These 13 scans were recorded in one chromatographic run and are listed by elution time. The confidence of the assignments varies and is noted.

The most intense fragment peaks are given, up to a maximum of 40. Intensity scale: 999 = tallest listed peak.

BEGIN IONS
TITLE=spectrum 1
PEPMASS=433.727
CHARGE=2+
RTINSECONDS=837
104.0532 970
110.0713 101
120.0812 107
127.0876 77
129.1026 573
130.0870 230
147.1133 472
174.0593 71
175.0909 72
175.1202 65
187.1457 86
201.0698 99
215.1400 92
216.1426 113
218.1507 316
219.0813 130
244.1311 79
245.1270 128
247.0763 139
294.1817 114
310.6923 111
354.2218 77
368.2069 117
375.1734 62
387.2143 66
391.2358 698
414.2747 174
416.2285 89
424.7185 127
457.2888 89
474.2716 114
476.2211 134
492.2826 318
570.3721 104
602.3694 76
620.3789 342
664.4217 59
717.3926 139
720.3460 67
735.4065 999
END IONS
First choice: MDKTPFK, probability 0.99
Molecular formula: C39H63N9O11S
Share of listed intensity explained: 77%
Peptide ends: one end was not made by the enzyme
What each peak is:
m/z 104.0532: immonium M
m/z 120.0812: immonium F
m/z 129.1026: y1-H2O
m/z 130.0870: y1-NH3
m/z 147.1133: y1
m/z 219.0813: a2
m/z 244.1311: internal-DK
m/z 247.0763: b2
m/z 294.1817: y2
m/z 310.6923: y5 2+
m/z 368.2069: y6 2+
m/z 375.1734: b3
m/z 391.2358: y3
m/z 424.7185: prec-H2O 2+
m/z 474.2716: y4-H2O
m/z 476.2211: b4
m/z 492.2826: y4
m/z 602.3694: y5-H2O
m/z 620.3789: y5
m/z 717.3926: y6-H2O
m/z 720.3460: b6
m/z 735.4065: y6

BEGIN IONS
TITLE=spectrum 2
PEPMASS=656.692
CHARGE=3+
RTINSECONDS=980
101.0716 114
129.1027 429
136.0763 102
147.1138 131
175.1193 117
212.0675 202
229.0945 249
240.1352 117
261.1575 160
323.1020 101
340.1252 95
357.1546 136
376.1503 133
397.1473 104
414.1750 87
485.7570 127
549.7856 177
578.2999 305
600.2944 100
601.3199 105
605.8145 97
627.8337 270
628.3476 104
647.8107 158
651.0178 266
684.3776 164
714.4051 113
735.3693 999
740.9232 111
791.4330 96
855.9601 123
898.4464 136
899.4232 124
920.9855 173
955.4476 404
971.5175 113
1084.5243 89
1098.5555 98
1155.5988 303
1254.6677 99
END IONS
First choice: KEETIIVGGAGSQD[Dehydrated]KINAR, probability 0.40 / KEETIIVGGAGS[Dehydrated]QDKINAR, probability 0.40
Too few site-determining ions to place the modification firmly.
What each peak is under the best match:
m/z 101.0716: immonium Q
m/z 175.1193: y1
m/z 240.1352: b2-H2O
m/z 485.7570: y9 2+
m/z 549.7856: y11 2+
m/z 578.2999: y12 2+
m/z 601.3199: b5
m/z 627.8337: y13 2+
m/z 651.0178: prec-NH3 3+
m/z 684.3776: y14 2+
m/z 714.4051: b6
m/z 740.9232: y15 2+
m/z 791.4330: y16 2+
m/z 855.9601: y17 2+
m/z 1098.5555: y11
m/z 1155.5988: y12
m/z 1254.6677: y13

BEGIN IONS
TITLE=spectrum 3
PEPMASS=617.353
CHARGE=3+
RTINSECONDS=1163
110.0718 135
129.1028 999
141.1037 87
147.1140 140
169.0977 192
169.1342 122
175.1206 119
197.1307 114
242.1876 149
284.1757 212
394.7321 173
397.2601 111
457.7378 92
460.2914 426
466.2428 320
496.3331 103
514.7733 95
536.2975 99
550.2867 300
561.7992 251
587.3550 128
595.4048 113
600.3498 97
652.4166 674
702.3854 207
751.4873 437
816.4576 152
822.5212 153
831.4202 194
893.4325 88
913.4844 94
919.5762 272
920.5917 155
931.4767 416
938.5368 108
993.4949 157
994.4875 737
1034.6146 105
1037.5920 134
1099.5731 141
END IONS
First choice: RTKEDAIDPAVGVVLHK with an M+2 precursor, probability 0.99
Molecular formula: C81H138N24O25
Share of listed intensity explained: 44%
What each peak is:
m/z 110.0718: immonium H
m/z 129.1028: y1-H2O
m/z 147.1140: y1
m/z 284.1757: y2
m/z 397.2601: y3
m/z 460.2914: y9 2+
m/z 496.3331: y4
m/z 595.4048: y5
m/z 652.4166: y6
m/z 751.4873: y7
m/z 822.5212: y8
m/z 919.5762: y9
m/z 1034.6146: y10

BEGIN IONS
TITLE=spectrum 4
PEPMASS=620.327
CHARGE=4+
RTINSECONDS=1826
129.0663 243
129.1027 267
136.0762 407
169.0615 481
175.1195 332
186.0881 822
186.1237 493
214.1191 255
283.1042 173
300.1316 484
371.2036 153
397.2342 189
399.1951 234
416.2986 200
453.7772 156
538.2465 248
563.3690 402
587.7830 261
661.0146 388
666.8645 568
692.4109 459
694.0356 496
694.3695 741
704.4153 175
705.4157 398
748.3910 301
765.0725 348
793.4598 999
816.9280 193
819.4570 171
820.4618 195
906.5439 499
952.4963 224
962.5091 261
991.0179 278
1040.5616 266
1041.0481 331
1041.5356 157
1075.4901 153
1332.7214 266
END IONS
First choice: GQNVVGYKHYPDDVLTEFIK[Formyl]K, probability 0.70
What each peak is:
m/z 129.1027: y1-H2O
m/z 136.0762: immonium Y
m/z 169.0615: b2-NH3
m/z 186.0881: b2
m/z 214.1191: internal-NV
m/z 283.1042: b3-NH3
m/z 300.1316: b3
m/z 397.2342: y6 2+
m/z 399.1951: b4
m/z 416.2986: y3
m/z 453.7772: y7 2+
m/z 563.3690: y4
m/z 661.0146: y16 3+
m/z 666.8645: y11 2+
m/z 692.4109: y5
m/z 694.0356: y17 3+
m/z 694.3695: y17 3+ isotope
m/z 748.3910: y12 2+
m/z 765.0725: y19 3+
m/z 793.4598: y6
m/z 816.9280: y13 2+
m/z 906.5439: y7
m/z 962.5091: y15 2+
m/z 991.0179: y16 2+
m/z 1040.5616: y17 2+
m/z 1332.7214: y11

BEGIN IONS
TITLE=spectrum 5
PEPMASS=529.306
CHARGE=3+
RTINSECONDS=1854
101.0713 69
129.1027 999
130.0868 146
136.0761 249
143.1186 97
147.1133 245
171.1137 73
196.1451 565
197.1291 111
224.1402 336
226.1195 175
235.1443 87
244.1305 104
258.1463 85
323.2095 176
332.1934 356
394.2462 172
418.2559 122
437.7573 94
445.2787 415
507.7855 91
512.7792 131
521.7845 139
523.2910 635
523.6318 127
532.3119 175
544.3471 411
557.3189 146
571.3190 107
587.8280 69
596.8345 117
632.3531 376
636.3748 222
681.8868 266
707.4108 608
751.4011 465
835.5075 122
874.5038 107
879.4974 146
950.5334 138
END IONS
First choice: no peptide assigned

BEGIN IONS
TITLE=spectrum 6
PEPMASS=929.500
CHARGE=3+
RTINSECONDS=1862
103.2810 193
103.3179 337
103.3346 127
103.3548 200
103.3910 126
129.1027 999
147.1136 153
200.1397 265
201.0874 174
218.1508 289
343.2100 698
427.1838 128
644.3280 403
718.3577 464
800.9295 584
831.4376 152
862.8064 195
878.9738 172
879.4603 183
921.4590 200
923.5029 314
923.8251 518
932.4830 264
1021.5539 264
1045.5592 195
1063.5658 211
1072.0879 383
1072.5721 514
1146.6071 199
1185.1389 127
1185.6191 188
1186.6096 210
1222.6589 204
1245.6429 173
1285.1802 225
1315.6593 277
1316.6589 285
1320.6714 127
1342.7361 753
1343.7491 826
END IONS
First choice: not identified

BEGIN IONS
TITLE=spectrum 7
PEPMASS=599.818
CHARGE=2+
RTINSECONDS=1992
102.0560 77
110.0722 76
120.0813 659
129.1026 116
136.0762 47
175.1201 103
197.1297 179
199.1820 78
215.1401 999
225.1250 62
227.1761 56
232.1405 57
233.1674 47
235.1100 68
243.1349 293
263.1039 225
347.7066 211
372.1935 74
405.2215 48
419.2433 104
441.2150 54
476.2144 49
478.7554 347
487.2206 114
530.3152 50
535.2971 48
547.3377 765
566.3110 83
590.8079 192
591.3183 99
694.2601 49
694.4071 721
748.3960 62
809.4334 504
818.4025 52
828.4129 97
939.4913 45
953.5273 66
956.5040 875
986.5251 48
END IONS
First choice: EIFDFPFRK, probability 0.99
Molecular formula: C59H83N13O14
Share of listed intensity explained: 82%
Peptide ends: one end was not made by the enzyme
What each peak is:
m/z 102.0560: a1
m/z 120.0813: immonium F
m/z 129.1026: y1-H2O
m/z 215.1401: a2
m/z 225.1250: b2-H2O
m/z 235.1100: internal-FD-CO
m/z 243.1349: b2
m/z 263.1039: internal-FD
m/z 347.7066: y5 2+
m/z 372.1935: b3-H2O
m/z 405.2215: y6 2+
m/z 478.7554: y7 2+
m/z 487.2206: b4-H2O
m/z 530.3152: y4-NH3
m/z 535.2971: y8 2+
m/z 547.3377: y4
m/z 590.8079: prec-H2O 2+
m/z 694.4071: y5
m/z 809.4334: y6
m/z 956.5040: y7

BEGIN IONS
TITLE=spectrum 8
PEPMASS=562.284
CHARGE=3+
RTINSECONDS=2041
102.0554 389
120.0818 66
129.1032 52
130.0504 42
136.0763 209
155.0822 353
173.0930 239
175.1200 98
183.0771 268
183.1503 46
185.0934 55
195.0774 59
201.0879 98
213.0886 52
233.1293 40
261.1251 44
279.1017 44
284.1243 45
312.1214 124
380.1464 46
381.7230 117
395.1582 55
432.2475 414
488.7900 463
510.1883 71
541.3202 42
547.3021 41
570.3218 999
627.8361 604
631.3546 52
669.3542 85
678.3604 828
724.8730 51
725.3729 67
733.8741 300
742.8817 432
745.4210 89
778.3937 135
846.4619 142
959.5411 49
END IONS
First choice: EAETDYLT[Formyl]GFLNKR, probability 0.45
What each peak is:
m/z 102.0554: a1
m/z 120.0818: immonium F
m/z 136.0763: immonium Y
m/z 173.0930: a2
m/z 175.1200: y1
m/z 183.0771: b2-H2O
m/z 201.0879: b2
m/z 279.1017: internal-DY
m/z 312.1214: b3-H2O
m/z 432.2475: y7 2+
m/z 488.7900: y8 2+
m/z 570.3218: y9 2+
m/z 627.8361: y10 2+
m/z 669.3542: y11-H2O 2+
m/z 678.3604: y11 2+
m/z 733.8741: y12-H2O 2+
m/z 742.8817: y12 2+
m/z 778.3937: y13 2+
m/z 846.4619: y7-NH3
m/z 959.5411: y8-NH3

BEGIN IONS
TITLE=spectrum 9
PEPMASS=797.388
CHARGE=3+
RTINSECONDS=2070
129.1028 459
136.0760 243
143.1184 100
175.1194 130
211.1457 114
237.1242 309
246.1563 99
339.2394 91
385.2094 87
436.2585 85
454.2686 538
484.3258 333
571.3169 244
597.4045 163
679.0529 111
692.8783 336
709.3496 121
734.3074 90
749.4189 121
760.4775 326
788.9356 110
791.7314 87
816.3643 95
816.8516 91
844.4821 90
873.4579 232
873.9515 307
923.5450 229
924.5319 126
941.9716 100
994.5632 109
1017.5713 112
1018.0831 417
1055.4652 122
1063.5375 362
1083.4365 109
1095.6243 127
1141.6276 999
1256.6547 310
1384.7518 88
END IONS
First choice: TYGADHPVGYPDTAYYLPVIR + a sodium ion in place of a proton (+21.982 Da) (site open), probability 0.90
What each peak is:
m/z 136.0760: immonium Y
m/z 175.1194: y1
m/z 237.1242: a2
m/z 484.3258: y4
m/z 597.4045: y5
m/z 709.3496: y19 3+
m/z 734.3074: b14 2+
m/z 760.4775: y6
m/z 873.4579: y15 2+
m/z 923.5450: y7
m/z 941.9716: y16 2+
m/z 994.5632: y8
m/z 1063.5375: y19 2+
m/z 1095.6243: y9

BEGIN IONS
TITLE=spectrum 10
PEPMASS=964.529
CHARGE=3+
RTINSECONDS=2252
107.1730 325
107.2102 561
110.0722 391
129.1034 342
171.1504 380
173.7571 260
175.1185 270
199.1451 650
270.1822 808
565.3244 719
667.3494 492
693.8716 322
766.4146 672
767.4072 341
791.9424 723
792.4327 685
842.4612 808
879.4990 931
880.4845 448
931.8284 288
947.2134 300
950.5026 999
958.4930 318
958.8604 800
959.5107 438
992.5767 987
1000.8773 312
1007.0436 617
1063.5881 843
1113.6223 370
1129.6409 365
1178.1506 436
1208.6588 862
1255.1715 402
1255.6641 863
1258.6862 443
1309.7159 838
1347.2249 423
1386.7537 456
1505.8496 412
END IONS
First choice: VVALPTRDQIDTPVQEHLIVELYS[Formyl]K, probability 0.35
What each peak is:
m/z 110.0722: immonium H
m/z 129.1034: y1-H2O
m/z 171.1504: a2
m/z 199.1451: b2
m/z 270.1822: b3
m/z 565.3244: y9 2+
m/z 667.3494: y5
m/z 693.8716: y11 2+
m/z 766.4146: y6
m/z 791.9424: y13 2+
m/z 842.4612: y14 2+
m/z 879.4990: y7
m/z 950.5026: b17 2+
m/z 958.8604: prec-NH3 3+
m/z 992.5767: y8
m/z 1007.0436: b18 2+
m/z 1063.5881: b19 2+
m/z 1129.6409: y9
m/z 1208.6588: b11
m/z 1255.1715: y21 2+
m/z 1255.6641: y21 2+ isotope
m/z 1258.6862: y10
m/z 1309.7159: b12
m/z 1347.2249: y23 2+
m/z 1386.7537: y11
m/z 1505.8496: b14

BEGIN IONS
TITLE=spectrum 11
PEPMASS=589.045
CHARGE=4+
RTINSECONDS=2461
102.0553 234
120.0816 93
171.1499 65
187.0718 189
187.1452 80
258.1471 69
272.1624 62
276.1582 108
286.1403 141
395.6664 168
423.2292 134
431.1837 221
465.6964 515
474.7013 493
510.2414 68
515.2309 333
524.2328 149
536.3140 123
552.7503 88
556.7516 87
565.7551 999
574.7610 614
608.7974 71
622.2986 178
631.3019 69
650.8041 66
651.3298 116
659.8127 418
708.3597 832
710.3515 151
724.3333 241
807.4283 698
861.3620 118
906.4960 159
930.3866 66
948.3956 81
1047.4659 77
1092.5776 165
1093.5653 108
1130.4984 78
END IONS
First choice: unassigned

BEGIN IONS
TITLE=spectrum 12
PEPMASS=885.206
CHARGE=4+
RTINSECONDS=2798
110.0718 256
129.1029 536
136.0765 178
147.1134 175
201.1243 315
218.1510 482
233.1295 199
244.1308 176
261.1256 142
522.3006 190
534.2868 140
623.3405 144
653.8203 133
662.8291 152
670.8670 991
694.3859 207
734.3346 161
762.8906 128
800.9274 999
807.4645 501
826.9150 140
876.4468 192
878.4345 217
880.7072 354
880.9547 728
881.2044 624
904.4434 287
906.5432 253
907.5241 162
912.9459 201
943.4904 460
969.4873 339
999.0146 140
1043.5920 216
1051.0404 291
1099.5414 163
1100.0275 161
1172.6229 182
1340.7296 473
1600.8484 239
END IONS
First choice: EVDKFN[Deamidated]GLKYELSQNGLPYPAEHVLAYLEAK with an M+1 precursor, probability 0.90
Molecular formula: C163H246N38O50
Share of listed intensity explained: 81%
What each peak is:
m/z 110.0718: immonium H
m/z 129.1029: y1-H2O
m/z 136.0765: immonium Y
m/z 147.1134: y1
m/z 201.1243: a2
m/z 218.1510: y2
m/z 233.1295: internal-PY-CO
m/z 244.1308: internal-DK
m/z 261.1256: internal-PY
m/z 522.3006: y9 2+
m/z 534.2868: y14 3+
m/z 623.3405: y5
m/z 653.8203: b11-H2O 2+
m/z 662.8291: b11 2+
m/z 670.8670: y12 2+
m/z 694.3859: y6
m/z 734.3346: b6
m/z 762.8906: b13 2+
m/z 800.9274: y14 2+
m/z 807.4645: y7
m/z 826.9150: b14 2+
m/z 876.4468: a8
m/z 880.7072: prec-NH3 4+
m/z 880.9547: prec-NH3 4+ isotope
m/z 881.2044: prec-NH3 4+ 2nd isotope
m/z 904.4434: b8
m/z 906.5432: y8
m/z 1043.5920: y9
m/z 1340.7296: y12
m/z 1600.8484: y14

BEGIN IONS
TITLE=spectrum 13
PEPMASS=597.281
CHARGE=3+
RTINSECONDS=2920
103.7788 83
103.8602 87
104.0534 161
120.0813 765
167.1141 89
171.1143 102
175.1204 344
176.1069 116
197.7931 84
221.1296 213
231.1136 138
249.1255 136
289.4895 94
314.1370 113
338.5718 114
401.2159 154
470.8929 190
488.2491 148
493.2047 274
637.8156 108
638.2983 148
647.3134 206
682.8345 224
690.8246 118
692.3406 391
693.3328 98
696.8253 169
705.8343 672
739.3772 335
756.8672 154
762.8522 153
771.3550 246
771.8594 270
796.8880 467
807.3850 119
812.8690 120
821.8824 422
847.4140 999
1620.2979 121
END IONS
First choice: FTMPVLEELGFSPER with a calcium ion in place of two protons (+37.947 Da) (unlocalised), probability 0.90
What each peak is:
m/z 104.0534: immonium M
m/z 120.0813: immonium F
m/z 171.1143: internal-LG
m/z 175.1204: y1
m/z 221.1296: a2
m/z 231.1136: b2-H2O
m/z 249.1255: b2
m/z 314.1370: internal-SPE
m/z 401.2159: y3
m/z 470.8929: y12 3+
m/z 488.2491: y4
m/z 692.3406: y6
m/z 696.8253: y12-H2O 2+
m/z 705.8343: y12 2+
m/z 762.8522: y13-NH3 2+
m/z 771.3550: y13 2+
m/z 771.8594: y13 2+ isotope
m/z 812.8690: y14-H2O 2+
m/z 821.8824: y14 2+

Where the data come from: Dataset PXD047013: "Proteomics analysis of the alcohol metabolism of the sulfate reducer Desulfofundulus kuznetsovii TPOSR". Derived from Desulfofundulus sp. TPOSR. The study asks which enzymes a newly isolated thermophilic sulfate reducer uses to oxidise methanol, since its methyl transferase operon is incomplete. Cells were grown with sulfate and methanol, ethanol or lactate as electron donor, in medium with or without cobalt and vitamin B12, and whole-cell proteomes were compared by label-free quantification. The sample: strain: TPOSR (DSM 110707); genome: GCF_011393055.1; material: cells; treatment: lactate (20 mM) as electron donor; time: mid-exponential phase. Protease used: trypsin. Run on Orbitrap Exploris 480, fragmented with HCD.